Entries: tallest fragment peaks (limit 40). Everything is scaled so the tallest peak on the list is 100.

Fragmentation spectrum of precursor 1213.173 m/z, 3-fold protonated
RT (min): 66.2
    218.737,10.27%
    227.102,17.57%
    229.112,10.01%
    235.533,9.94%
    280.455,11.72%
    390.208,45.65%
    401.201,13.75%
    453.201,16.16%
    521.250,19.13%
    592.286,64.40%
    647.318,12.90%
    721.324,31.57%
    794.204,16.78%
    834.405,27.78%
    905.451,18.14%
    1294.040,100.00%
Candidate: VTDALPEPEPPGAMAAS(+79.97)EDEEEEEEALEAMQSR - less likely, 30%; or VT(+79.97)DALPEPEPPGAMAASEDEEEEEEALEAMQSR - less likely, 25%
Same sequence; the site is what is uncertain.
Labelled peaks for the first candidate:
227.102 internal PE
390.208 y3
401.201 internal TDAL
521.250 y4
592.286 y5
721.324 y6
834.405 y7
905.451 y8

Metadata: Taxonomy: Homo sapiens. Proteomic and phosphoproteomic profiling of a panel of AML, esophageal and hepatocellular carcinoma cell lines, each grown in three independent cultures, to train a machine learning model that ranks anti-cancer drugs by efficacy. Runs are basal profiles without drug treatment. The sample: material: cancer cell line. The proteins had been digested by trypsin. Acquisition was done on Q Exactive Plus.